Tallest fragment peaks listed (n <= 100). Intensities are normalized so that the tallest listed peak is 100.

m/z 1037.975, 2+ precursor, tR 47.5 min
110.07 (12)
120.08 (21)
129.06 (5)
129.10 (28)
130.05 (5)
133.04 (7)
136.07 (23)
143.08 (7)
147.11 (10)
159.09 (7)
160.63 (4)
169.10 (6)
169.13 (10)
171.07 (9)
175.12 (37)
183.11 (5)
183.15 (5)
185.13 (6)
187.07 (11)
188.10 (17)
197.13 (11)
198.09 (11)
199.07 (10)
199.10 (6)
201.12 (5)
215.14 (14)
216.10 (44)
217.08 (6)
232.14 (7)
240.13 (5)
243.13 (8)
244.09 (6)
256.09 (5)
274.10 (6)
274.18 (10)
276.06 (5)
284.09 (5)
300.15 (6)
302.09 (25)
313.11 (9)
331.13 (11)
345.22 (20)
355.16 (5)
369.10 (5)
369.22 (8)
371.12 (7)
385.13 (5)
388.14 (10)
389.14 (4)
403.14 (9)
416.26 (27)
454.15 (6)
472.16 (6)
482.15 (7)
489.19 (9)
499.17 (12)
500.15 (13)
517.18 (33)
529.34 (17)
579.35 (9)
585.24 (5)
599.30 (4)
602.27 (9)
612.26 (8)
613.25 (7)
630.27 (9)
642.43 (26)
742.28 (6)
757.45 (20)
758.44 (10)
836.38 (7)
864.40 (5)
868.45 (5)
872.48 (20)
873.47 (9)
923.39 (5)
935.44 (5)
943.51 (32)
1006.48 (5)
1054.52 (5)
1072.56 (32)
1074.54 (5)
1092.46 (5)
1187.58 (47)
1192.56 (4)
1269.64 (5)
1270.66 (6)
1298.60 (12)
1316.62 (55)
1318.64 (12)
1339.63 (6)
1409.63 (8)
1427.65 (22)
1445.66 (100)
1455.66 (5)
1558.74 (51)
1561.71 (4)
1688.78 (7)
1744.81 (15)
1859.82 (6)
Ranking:
  NTDGEIEEDEADDLLAAVR, 99%
Chemical formula: C84H135N23O38
Monoisotopic mass: 2073.9338 Da
Matched intensity: 66%
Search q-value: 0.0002
Residues whose order the peaks leave open: N1-T2
Fragment annotation:
m/z 143.08: internal AA
m/z 175.12: y1
m/z 185.13: internal LA
m/z 187.07: internal GE
m/z 188.10: a2
m/z 198.09: b2-H2O
m/z 199.07: b2-NH3
m/z 215.14: internal EI-CO
m/z 216.10: b2
m/z 217.08: internal TD
m/z 243.13: internal EI
m/z 256.09: internal TDG-H2O
m/z 274.10: internal TDG
m/z 274.18: y2
m/z 284.09: internal DGE-H2O
m/z 300.15: internal GEI
m/z 302.09: internal DGE
m/z 313.11: b3-H2O
m/z 345.22: y3
m/z 371.12: b4-NH3
m/z 388.14: b4
m/z 403.14: internal TDGE
m/z 416.26: y4
m/z 489.19: a5
m/z 500.15: b5-NH3
m/z 517.18: b5
m/z 529.34: y5
m/z 612.26: b6-H2O
m/z 630.27: b6
m/z 642.43: y6
m/z 742.28: b7-NH3
m/z 757.45: y7
m/z 864.40: y16-NH3(2+)
m/z 872.48: y8
m/z 943.51: y9
m/z 1072.56: y10
m/z 1187.58: y11
m/z 1298.60: y12-H2O
m/z 1316.62: y12
m/z 1427.65: y13-H2O
m/z 1445.66: y13
m/z 1558.74: y14
m/z 1744.81: y16

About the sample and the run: Sample conditions: organism: human gut metagenome; material: feces (ex vivo cultured gut microbiota). Proteins were digested with trypsin. MS/MS on Orbitrap Exploris 480, fragmentation by HCD.